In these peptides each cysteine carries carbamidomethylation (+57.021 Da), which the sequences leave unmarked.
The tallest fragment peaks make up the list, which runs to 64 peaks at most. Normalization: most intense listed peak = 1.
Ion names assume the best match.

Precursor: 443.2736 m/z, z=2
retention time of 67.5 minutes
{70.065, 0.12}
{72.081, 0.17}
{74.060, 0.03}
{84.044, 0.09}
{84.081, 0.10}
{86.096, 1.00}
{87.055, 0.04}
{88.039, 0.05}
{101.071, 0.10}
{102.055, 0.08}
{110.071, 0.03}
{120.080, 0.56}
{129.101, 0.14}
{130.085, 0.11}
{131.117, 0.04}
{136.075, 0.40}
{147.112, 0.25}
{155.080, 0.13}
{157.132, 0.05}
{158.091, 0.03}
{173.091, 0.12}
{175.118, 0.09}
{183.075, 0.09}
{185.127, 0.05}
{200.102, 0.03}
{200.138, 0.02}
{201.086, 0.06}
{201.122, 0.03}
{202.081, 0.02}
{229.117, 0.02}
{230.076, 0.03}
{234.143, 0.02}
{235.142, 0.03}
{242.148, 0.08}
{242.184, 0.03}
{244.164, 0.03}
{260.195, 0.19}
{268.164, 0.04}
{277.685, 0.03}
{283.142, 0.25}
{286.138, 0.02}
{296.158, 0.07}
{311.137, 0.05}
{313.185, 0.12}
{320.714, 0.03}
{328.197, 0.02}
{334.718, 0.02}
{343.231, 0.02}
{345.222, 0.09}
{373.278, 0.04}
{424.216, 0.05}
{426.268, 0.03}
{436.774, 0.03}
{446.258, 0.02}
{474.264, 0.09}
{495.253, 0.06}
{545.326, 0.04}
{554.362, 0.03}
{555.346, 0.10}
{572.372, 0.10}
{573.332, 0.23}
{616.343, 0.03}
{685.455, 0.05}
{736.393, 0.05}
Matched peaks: 147.112: y(1)+; 260.195: y(2)+; 373.278: y(3)+; 572.372: y(5)+; 685.455: y(6)+; 343.231: y(6)++; 201.086: b(2)+; 129.101: y(1)-H2O+; 130.085: y(1)-NH3+; 242.184: y(2)-H2O+; 555.346: y(5)-NH3+; 334.718: y(6)-NH3++; 183.075: b(2)-H2O+; 296.158: b(3)-H2O+; 424.216: b(4)-H2O+; 495.253: b(5)-H2O+; 102.055: a(1)+; 173.091: a(2)+; 313.185: ALQ internal; 426.268: LQAI internal; 84.044: E-H2O immonium; 84.081: K-NH3 immonium; 86.096: L/I immonium; 101.071: Q immonium
Matches:
1. EALQAILK: very high, 99%
PTMs: none | Formula: C40H72N10O12 | Mass error: -0.5 ppm | Bond coverage: 5 of 7 | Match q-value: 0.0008 | Protein match: Inter-alpha-trypsin inhibitor heavy chain H3 (ITIH3, A0A671VC43) | Organism: Sparus aurata | Order not shown by the fragments: E1-A2, Q4-A5
Looks chimeric with: FYVEGLR (2+, m/z 442.24): 175.118: y(1)+; 311.137: b(2)+; 345.222: y(3)+; 474.264: y(4)+; 573.332: y(5)+; 736.393: y(6)+

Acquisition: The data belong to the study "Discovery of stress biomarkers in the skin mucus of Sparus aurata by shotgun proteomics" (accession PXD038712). Taxonomy: Sparus aurata. Recorded for this sample: material: skin mucus; treatment: hypoxia. Peptides were produced with trypsin as the protease. Mass spectrometer: Q Exactive.